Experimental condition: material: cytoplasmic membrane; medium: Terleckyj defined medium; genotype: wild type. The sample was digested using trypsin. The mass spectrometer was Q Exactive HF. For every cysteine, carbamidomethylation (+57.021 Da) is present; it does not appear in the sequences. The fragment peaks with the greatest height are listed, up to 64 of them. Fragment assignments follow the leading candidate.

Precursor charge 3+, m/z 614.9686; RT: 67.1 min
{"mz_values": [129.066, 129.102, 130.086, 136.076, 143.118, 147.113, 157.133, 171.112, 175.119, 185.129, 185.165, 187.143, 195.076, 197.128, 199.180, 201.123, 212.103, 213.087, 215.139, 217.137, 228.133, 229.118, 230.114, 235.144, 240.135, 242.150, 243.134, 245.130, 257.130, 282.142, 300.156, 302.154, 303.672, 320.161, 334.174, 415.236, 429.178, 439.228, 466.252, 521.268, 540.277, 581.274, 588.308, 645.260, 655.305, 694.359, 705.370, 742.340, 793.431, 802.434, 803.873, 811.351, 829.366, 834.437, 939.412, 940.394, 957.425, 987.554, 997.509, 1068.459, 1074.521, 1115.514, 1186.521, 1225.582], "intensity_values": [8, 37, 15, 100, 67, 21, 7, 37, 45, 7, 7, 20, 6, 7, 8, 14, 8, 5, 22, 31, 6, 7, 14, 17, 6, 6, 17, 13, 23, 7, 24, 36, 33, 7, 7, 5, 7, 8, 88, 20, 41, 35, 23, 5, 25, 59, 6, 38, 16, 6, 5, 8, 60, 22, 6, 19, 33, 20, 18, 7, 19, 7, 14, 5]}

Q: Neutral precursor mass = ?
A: 1841.884 Da, calculated as (m/z − 1.00728) × 3.

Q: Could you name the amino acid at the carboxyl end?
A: R (arginine).

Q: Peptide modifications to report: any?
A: Nope.

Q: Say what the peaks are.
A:
175.119: y1 +R
439.228: y3 +TY
540.277: y4 +T
655.305: y5 +D
742.340: y6 +S
829.366: y7 +S
957.425: y8 +Q
1186.521: y10 +TQ
171.112: b2 +GI
302.154: b3 +M
415.236: b4 +I
811.351: y7-H2O
939.412: y8-H2O
940.394: y8-NH3
1068.459: y9-NH3
997.509: b9-NH3
143.118: a2
212.103: internal TQ-H2O
215.139: internal LE-CO
217.137: internal IM-CO
230.114: internal TQ
243.134: internal LE
245.130: internal IM
136.076: immonium Y

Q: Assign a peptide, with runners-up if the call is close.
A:
1. GIMILETQQSSDTTYR - confident
Likely also present: EGLM(+15.99)TTIHAYTGDQMVLDGPHR, charge 4, m/z 615.29; its peaks: b3 300.156, y4 466.252, y5 581.274, y6 694.359, y7 793.431